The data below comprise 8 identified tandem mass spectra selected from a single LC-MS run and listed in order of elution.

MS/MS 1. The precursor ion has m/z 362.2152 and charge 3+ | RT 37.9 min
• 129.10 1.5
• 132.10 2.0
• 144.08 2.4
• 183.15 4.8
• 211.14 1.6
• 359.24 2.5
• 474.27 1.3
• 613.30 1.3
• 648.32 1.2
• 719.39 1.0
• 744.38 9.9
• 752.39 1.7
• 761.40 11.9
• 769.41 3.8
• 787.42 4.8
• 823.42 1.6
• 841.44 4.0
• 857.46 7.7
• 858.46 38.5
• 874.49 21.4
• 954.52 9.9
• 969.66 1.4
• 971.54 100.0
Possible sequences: {"IPLMRDRAL": "firm"}
Intensity explained: 75%; Precursor neutral mass: 1083.624 Da
Interpreted peaks: 132.10 y(1); 359.24 y(3); 474.27 y(4); 761.40 y(6); 874.49 y(7); 971.54 y(8); 211.14 b(2); 744.38 y(6)-17; 857.46 y(7)-17; 954.52 y(8)-17; 183.15 a(2); 769.41 PLMRDR internal

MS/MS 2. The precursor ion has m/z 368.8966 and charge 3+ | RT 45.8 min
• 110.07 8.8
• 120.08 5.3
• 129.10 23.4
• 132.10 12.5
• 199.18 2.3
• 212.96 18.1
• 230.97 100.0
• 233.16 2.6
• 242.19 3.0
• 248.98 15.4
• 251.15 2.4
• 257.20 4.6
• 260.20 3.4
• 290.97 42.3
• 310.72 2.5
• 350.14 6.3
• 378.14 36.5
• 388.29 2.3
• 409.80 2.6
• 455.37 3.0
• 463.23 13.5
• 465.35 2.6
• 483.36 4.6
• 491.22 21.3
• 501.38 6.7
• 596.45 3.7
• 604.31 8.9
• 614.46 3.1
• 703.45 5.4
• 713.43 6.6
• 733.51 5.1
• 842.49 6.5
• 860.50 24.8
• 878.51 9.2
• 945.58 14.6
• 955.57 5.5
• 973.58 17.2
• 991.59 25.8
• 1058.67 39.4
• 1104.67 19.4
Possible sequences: {"(pyro)-QEHIIKKLI": "firm"}
Intensity explained: 39%; Precursor neutral mass: 1103.668 Da
Interpreted peaks: 132.10 y(1); 501.38 y(4); 614.46 y(5); 378.14 b(3); 491.22 b(4); 604.31 b(5); 860.50 b(7); 973.58 b(8); 483.36 y(4)-18; 842.49 b(7)-18; 955.57 b(8)-18; 350.14 a(3); 463.23 a(4); 945.58 a(8); 1104.67 parent; 110.07 imm(H)

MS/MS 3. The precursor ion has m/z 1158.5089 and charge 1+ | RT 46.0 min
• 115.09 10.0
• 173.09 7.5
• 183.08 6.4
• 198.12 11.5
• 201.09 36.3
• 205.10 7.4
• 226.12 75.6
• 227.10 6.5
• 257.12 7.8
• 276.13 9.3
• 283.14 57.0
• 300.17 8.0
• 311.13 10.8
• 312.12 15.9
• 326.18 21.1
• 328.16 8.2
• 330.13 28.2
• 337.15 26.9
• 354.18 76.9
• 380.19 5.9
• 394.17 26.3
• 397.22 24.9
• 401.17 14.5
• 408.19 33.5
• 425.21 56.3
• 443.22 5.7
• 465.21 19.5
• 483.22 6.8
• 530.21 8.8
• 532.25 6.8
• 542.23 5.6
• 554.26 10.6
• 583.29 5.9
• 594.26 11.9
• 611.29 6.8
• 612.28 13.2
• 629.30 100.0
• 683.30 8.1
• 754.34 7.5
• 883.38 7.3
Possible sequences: {"AEEAEPQGAAW": "firm"}
Intensity explained: 55%; Precursor neutral mass: 1157.502 Da
Interpreted peaks: 205.10 y(1); 276.13 y(2); 532.25 y(5); 629.30 y(6); 201.09 b(2); 330.13 b(3); 401.17 b(4); 530.21 b(5); 883.38 b(9); 612.28 y(6)-17; 173.09 a(2); 257.12 QGA internal; 283.14 PQG internal; 328.16 QGAA internal; 354.18 PQGA internal; 425.21 PQGAA internal

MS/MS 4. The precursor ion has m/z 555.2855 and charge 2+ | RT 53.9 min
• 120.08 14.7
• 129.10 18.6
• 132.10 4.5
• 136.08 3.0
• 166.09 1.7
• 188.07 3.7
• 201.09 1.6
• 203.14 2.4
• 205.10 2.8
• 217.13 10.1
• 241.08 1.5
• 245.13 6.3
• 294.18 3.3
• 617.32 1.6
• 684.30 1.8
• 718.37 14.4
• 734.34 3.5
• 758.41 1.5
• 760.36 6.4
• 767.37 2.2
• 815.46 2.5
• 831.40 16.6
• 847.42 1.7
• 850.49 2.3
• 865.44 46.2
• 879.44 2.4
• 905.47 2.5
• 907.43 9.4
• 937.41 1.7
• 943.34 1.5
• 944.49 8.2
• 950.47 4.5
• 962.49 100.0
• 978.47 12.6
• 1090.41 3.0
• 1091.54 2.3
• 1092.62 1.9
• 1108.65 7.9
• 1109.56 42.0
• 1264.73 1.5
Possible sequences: {"FPFTREEAL": "firm"}
Intensity explained: 76%; Precursor neutral mass: 1108.556 Da
Interpreted peaks: 132.10 y(1); 203.14 y(2); 617.32 y(5); 718.37 y(6); 865.44 y(7); 962.49 y(8); 245.13 b(2); 907.43 b(7); 978.47 b(8); 847.42 y(7)-18; 944.49 y(8)-18; 217.13 a(2); 950.47 a(8); 1109.56 parent; 201.09 EA internal; 760.36 PFTREE internal; 120.08 imm(F)

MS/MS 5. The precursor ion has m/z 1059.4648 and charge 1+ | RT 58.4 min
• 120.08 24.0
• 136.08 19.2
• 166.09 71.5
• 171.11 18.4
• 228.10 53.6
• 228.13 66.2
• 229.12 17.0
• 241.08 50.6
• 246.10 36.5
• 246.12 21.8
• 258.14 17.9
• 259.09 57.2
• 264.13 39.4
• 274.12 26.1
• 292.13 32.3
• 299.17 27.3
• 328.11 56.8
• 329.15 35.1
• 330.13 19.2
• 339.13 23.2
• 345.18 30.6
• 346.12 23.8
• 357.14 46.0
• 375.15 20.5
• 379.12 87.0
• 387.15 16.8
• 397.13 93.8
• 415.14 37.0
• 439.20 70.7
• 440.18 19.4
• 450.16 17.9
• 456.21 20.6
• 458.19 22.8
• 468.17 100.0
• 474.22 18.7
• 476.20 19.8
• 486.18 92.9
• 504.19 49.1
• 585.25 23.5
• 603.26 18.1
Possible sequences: {"EESSAVQYF": "firm"}
Intensity explained: 41%; Precursor neutral mass: 1058.458 Da
Interpreted peaks: 166.09 y(1); 329.15 y(2); 259.09 b(2); 346.12 b(3); 504.19 b(5); 603.26 b(6); 439.20 y(3)-18; 415.14 b(4)-18; 486.18 b(5)-18; 585.25 b(6)-18; 476.20 a(5); 258.14 SAV internal; 299.17 AVQ internal; 345.18 SSAV internal; 375.15 ESSA internal; 120.08 imm(F); 136.08 imm(Y)

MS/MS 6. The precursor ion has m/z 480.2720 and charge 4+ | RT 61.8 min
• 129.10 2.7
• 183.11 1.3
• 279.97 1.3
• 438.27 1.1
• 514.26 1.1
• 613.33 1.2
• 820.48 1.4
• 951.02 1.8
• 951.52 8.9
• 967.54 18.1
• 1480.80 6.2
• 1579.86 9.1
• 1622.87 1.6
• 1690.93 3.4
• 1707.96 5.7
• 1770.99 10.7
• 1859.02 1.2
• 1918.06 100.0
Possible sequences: {"(pyro)-QVKVLREDSRAAFRLF": "good"}
Intensity explained: 88%; Precursor neutral mass: 1917.059 Da
Interpreted peaks: 967.54 y(8); 1480.80 y(12); 1579.86 y(13); 1707.96 y(14); 438.27 b(4); 951.52 b(8); 1690.93 y(14)-17; 1622.87 b(14)-17; 183.11 a(2); 1918.06 parent; 514.26 LRED internal

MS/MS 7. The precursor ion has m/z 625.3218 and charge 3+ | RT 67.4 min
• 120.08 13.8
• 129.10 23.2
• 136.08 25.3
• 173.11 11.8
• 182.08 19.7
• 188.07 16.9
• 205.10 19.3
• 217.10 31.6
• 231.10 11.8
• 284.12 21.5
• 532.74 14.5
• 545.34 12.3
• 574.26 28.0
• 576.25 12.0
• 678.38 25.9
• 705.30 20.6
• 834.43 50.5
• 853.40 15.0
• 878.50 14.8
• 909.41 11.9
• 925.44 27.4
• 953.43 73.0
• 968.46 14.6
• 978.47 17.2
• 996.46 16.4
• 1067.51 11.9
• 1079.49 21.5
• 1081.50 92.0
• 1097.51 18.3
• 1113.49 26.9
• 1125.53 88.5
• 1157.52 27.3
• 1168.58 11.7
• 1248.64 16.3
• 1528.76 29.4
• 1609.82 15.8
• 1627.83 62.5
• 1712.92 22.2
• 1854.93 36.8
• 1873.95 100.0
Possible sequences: {"(pyro)-QPHLDMKYTVFGKVID": "good"}
Intensity explained: 36%; Precursor neutral mass: 1872.944 Da
Interpreted peaks: 678.38 y(6); 878.50 y(8); 574.26 b(5); 705.30 b(6); 996.46 b(8); 1097.51 b(9); 1528.76 b(13); 1627.83 b(14); 1079.49 b(9)-18; 1609.82 b(14)-18; 968.46 a(8); 1873.95 parent; 120.08 imm(F); 136.08 imm(Y)

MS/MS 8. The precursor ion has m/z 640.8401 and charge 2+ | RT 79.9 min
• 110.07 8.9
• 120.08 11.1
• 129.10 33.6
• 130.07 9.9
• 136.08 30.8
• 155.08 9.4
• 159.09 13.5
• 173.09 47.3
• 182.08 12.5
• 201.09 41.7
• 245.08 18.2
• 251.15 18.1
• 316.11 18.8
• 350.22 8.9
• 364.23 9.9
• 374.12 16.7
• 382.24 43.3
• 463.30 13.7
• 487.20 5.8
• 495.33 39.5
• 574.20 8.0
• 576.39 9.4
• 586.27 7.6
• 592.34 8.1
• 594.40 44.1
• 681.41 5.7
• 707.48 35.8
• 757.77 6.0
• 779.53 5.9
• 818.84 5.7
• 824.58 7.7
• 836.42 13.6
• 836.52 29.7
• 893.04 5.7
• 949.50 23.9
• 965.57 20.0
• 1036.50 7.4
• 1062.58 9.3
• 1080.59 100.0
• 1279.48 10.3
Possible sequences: {"AEDEELVLHLL": "firm"}
Intensity explained: 70%; Precursor neutral mass: 1279.666 Da
Interpreted peaks: 382.24 y(3); 495.33 y(4); 594.40 y(5); 707.48 y(6); 836.52 y(7); 965.57 y(8); 1080.59 y(9); 201.09 b(2); 316.11 b(3); 574.20 b(5); 1036.50 b(9); 364.23 y(3)-18; 1062.58 y(9)-18; 173.09 a(2); 245.08 ED internal; 251.15 LH internal; 350.22 VLH internal; 374.12 EDE internal; 463.30 LVLH internal; 487.20 DEEL internal; 110.07 imm(H)

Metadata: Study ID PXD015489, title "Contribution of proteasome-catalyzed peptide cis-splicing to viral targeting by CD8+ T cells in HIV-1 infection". The sample material stems from Homo sapiens. Sample conditions: strain: C8166; material: T cell line cells; treatment: uninfected; extract: HLA class I-bound peptides (W6/32 immunoprecipitation). The experiment did not involve protease digestion of the sample. The data come from Orbitrap Fusion Lumos.